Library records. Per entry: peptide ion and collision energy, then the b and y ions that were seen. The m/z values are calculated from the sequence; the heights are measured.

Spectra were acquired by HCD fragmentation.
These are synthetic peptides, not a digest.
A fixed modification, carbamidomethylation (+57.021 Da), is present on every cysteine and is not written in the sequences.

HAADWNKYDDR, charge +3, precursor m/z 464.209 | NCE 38
175.119|54 [y1], 209.103|55 [b2], 280.140|10 [b3], 290.146|100 [y2], 348.669|3 [y5²⁺], 395.167|49 [b4]
405.173|31 [y3], 405.691|1 [y6²⁺], 412.196|3 [b7²⁺], 498.730|1 [y7²⁺], 568.236|49 [y4], 581.247|6 [b5]
695.290|3 [b6], 696.331|18 [y5], 810.374|11 [y6], 996.453|2 [y7], 1111.480|1 [y8]

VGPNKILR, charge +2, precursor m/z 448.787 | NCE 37
157.097|10 [b2], 175.119|42 [y1], 254.150|1 [b3], 265.195|2 [y4²⁺], 288.203|30 [y2], 305.190|3 [b6²⁺]
322.216|10 [y5²⁺], 361.732|2 [b7²⁺], 370.742|53 [y6²⁺], 399.253|100 [y7²⁺], 401.287|57 [y3], 529.382|64 [y4]
609.372|6 [b6], 643.425|91 [y5], 722.456|1 [b7], 740.478|29 [y6], 797.499|38 [y7]

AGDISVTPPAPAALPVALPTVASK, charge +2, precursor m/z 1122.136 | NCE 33
129.066|1 [b2], 147.113|4 [y1], 234.145|10 [y2], 244.093|24 [b3], 305.182|12 [y3], 357.177|9 [b4]
404.250|6 [y4], 444.209|11 [b5], 543.277|6 [b6], 602.351|59 [y6], 644.325|12 [b7], 667.906|2 [y14²⁺]
715.435|11 [y7], 741.378|3 [b8], 751.951|2 [y16²⁺], 786.472|11 [y8], 800.477|100 [y17²⁺], 851.001|2 [y18²⁺]
909.468|2 [b10], 982.593|51 [y10], 1000.593|4 [y21²⁺], 1095.677|8 [y11], 1166.714|4 [y12], 1334.804|26 [y14]
1405.841|5 [y15], 1502.894|11 [y16], 1599.947|49 [y17], 1700.995|6 [y18]

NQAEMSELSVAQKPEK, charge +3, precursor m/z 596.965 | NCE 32
147.113|21 [y1], 187.108|9 [y3²⁺], 243.109|80 [b2], 276.155|6 [y2], 314.146|24 [b3], 350.703|12 [y6²⁺]
373.208|71 [y3], 400.237|12 [y7²⁺], 443.188|14 [b4], 443.753|22 [y8²⁺], 500.295|20 [y9²⁺], 501.303|34 [y4]
564.817|14 [y10²⁺], 574.229|4 [b5], 608.333|61 [y11²⁺], 629.362|24 [y5], 673.853|59 [y12²⁺], 700.399|100 [y6]
738.374|62 [y13²⁺], 773.893|90 [y14²⁺], 790.304|8 [b7], 799.467|43 [y7], 837.922|1 [y15²⁺], 886.499|93 [y8]
903.388|2 [b8], 990.420|2 [b9], 999.583|32 [y9], 1128.626|11 [y10], 1215.658|19 [y11], 1346.698|6 [y12]

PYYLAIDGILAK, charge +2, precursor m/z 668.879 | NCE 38
147.113|27 [y1], 218.150|22 [y2], 261.123|100 [b2], 331.234|25 [y3], 424.187|34 [b3], 444.318|5 [y4]
501.340|27 [y5], 537.271|10 [b4], 608.308|8 [b5], 616.366|13 [y6], 729.451|10 [y7], 800.488|21 [y8]
913.572|14 [y9], 1076.635|13 [y10], 1239.698|3 [y11]

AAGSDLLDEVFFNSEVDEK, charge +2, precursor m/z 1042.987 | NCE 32
143.081|16 [b2], 147.113|10 [y1], 200.103|11 [b3], 276.155|28 [y2], 287.135|6 [b4], 391.182|41 [y3]
402.162|35 [b5], 490.251|33 [y4], 515.246|34 [b6], 619.293|19 [y5], 628.330|17 [b7], 706.325|41 [y6]
743.357|11 [b8], 820.368|48 [y7], 872.400|12 [b9], 967.437|57 [y8], 971.468|7 [b10], 1114.505|100 [y9]
1213.573|38 [y10], 1342.616|31 [y11], 1457.643|73 [y12], 1570.727|38 [y13], 1683.811|8 [y14], 1798.838|4 [y15]

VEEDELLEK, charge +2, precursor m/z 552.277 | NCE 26
147.113|4 [y1], 229.118|56 [b2], 276.155|7 [y2], 358.161|5 [b3], 389.239|7 [y3], 438.221|1 [y7²⁺]
473.188|2 [b4], 502.324|5 [y4], 502.743|2 [y8²⁺], 602.230|1 [b5], 631.366|7 [y5], 715.314|1 [b6]
746.393|17 [y6], 875.436|100 [y7], 957.441|1 [b8], 1004.478|38 [y8]